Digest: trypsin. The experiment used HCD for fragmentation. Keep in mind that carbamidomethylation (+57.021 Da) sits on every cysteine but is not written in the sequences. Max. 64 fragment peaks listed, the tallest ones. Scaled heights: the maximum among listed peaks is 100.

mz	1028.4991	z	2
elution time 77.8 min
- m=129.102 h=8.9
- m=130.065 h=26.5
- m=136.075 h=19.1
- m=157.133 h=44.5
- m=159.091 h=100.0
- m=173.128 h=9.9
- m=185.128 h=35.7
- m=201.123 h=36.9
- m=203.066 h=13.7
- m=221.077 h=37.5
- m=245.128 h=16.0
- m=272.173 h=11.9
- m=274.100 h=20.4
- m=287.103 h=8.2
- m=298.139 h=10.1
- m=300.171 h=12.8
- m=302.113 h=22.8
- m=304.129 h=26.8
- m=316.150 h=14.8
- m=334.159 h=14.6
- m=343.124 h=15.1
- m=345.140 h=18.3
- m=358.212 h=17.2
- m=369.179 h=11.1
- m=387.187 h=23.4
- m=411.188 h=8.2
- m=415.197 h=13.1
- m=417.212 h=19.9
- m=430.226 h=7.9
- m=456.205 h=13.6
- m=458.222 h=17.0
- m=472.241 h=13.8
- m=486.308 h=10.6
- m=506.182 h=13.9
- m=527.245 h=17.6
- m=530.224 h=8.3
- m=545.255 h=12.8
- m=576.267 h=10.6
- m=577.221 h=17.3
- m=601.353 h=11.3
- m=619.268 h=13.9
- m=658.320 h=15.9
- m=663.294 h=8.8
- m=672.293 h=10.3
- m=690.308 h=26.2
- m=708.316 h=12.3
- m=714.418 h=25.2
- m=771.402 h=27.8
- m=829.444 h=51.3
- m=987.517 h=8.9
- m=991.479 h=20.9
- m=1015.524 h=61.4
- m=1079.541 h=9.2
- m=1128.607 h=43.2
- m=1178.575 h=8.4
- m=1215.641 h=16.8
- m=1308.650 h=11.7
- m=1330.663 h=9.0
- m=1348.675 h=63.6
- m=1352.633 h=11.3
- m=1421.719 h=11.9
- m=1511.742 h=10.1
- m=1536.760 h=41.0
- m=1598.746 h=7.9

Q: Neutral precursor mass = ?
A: Applying (m/z − 1.00728) × 2 yields 2054.984 Da.

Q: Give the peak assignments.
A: 221.08 is y2 | 334.16 is y3 | 991.48 is y8 | 1348.68 is y11 | 1511.74 is y12 | 1598.75 is y13 | 185.13 is b2 | 387.19 is b4 | 458.22 is b5 | 545.26 is b6 | 708.32 is b7 | 1308.65 is b12 | 1421.72 is b13 | 1536.76 is b14 | 203.07 is y2-H2O | 316.15 is y3-H2O | 1330.66 is y11-H2O | 369.18 is b4-H2O | 527.25 is b6-H2O | 690.31 is b7-H2O | 157.13 is a2 | 430.23 is a5 | 173.13 is internal-LS-CO | 201.12 is internal-LS | 245.13 is internal-PF | 272.17 is internal-WL-CO | 300.17 is internal-WL | 302.11 is internal-DW | 358.21 is internal-PFI | 415.20 is internal-IDW | 472.24 is internal-KDID | 486.31 is internal-PFIK | 530.22 is internal-DIDW | 714.42 is internal-PFIKDI | 136.08 is immonium Y | 159.09 is immonium W

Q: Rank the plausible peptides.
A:
1. ALSDASYPFIKDIDWLSD (confident)